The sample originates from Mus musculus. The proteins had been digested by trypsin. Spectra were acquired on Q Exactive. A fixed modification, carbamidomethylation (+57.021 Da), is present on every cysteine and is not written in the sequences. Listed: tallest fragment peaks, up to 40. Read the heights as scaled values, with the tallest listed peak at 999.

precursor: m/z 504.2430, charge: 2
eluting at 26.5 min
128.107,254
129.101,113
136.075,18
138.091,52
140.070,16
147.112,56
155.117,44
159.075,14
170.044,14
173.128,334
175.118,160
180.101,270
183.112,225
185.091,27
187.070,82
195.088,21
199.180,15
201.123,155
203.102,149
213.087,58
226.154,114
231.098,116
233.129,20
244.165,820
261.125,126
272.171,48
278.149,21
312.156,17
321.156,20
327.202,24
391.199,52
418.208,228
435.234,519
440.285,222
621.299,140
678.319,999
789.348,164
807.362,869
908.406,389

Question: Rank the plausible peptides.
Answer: VTEGGEPYR
Confidence in the match: confident

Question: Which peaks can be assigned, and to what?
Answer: 175.12 y1 | 435.23 y3 | 621.30 y5 | 678.32 y6 | 807.36 y7 | 908.41 y8 | 201.12 b2 | 321.16 y2-NH3 | 418.21 y3-NH3 | 789.35 y7-H2O | 183.11 b2-H2O | 312.16 b3-H2O | 173.13 a2 | 159.08 internal EG-CO | 187.07 internal EG | 203.10 internal TE-CO | 213.09 internal TE-H2O | 231.10 internal TE | 233.13 internal PY-CO | 261.13 internal PY | 136.08 immonium Y

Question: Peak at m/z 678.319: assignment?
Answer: m/z 678.319 is labelled y6, which refers to the last 6 residues (GGEPYR), charge 1+.

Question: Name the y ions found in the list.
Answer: y1, y3, y5, y6, y7 and y8.